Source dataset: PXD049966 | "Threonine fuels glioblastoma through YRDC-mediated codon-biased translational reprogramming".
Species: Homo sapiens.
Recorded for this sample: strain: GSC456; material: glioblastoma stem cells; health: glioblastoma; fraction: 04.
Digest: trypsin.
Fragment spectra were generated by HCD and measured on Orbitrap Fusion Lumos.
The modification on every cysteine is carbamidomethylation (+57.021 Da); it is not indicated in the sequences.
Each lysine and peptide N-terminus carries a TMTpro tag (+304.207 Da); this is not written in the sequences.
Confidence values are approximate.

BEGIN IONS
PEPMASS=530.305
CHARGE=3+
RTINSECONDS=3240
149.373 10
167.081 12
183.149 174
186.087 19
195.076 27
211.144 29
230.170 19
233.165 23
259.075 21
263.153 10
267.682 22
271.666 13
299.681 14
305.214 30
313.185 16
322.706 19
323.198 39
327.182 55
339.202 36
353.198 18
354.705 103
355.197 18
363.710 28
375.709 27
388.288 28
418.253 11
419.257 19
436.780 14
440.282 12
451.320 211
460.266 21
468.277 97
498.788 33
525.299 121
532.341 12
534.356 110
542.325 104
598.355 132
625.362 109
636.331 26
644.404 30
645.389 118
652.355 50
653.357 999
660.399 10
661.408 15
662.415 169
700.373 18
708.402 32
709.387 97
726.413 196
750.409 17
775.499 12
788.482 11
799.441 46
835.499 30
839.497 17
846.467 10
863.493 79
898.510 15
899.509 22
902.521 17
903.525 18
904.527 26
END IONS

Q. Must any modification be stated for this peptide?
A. Yes, report oxidation on M7.

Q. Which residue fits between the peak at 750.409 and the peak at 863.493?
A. The two peaks differ by 113.084; this matches leucine or isoleucine (L/I), residue mass 113.084.

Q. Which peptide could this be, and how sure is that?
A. YGQPIQM[Oxidation]K [99%]

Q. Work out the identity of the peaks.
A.
ion	m/z
internal PI-CO	183.149
internal GQ	186.087
internal PI	211.144
y2-CH4SO²⁺	267.682
y2²⁺	299.681
whole tag	305.214
internal QPI	339.202
y3-NH3²⁺	355.197
y3²⁺	363.710
a1	440.282
y1	451.320
y5-NH3²⁺	460.266
b1	468.277
b2	525.299
y2-CH4SO	534.356
y2	598.355
a3	625.362
b3-NH3	636.331
b3	653.357
y3-CH4SO	662.415
y3-H2O	708.402
y3-NH3	709.387
y3	726.413
b4	750.409
y4-CH4SO	775.499
a5	835.499
y4	839.497
b5-NH3	846.467
b5	863.493

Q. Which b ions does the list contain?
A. b1, b2, b3, b4 and b5.

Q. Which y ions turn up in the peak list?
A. y1, y2, y3 and y4.

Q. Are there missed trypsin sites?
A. Missed cleavages: none.